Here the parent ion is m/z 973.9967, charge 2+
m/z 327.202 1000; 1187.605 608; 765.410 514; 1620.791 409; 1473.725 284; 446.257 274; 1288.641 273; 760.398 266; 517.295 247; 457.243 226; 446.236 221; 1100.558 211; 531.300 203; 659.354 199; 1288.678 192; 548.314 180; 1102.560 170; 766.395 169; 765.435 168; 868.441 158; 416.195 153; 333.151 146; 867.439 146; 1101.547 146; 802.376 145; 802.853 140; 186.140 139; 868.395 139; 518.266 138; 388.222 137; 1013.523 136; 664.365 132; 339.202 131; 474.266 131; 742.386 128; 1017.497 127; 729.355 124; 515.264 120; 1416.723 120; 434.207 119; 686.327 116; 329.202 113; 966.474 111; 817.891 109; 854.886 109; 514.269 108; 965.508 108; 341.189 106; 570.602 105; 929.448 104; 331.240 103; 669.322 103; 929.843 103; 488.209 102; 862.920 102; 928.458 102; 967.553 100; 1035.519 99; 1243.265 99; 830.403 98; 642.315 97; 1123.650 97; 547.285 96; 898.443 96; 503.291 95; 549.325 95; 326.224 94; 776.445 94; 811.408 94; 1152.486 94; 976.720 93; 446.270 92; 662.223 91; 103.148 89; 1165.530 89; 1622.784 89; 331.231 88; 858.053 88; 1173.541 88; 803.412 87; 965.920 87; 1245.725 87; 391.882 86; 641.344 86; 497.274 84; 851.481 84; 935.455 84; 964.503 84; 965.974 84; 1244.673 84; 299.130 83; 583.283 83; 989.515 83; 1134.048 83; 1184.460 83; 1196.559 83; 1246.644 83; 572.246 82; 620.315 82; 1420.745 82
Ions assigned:
- 331.231: y3 +LAK
- 446.257: y4 +D
- 517.295: y5 +A
- 664.365: y6 +F
- 765.410: y7 +T
- 1013.523: y9 +TF
- 1100.558: y10 +S
- 1187.605: y11 +S
- 1288.641: y12 +T
- 1416.723: y13 +Q
- 1473.725: y14 +G
- 1620.791: y15 +F
- 867.439: y16^2 +I
- 327.202: b3 +(cam)-GVI
- 474.266: b4 +F
- 531.300: b5 +G
- 659.354: b6 +Q
- 760.398: b7 +T
- 1035.519: b10 +SST
- 802.376: y15-17^2
- 641.344: b6-18
- 642.315: b6-17
- 742.386: b7-18
- 830.403: b8-17
- 1017.497: b10-18
- 1165.530: b11-17
- 446.236: internal IFGQ
Proposed peptide: (cam)-GVIFGQTSSTFTFADLAK
Reliability: likely, 70%
Runners-up: none of these (unlikely, 30%)
Observed mass: 1945.979 Da

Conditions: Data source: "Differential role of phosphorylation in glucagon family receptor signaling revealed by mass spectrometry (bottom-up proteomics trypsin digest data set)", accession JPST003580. Derived from Homo sapiens. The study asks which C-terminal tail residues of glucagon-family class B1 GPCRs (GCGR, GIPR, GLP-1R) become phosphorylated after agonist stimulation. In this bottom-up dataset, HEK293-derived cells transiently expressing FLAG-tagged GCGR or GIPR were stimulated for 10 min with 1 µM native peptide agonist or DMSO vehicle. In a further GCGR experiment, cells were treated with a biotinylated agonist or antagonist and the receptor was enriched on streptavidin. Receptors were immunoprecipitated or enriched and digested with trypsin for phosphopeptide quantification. Experimental condition: strain: FreeStyle 293-F; material: cells; treatment: biotinylated GCGR antagonist; dose: 1 µM; time: 10 min. Cleaved with trypsin.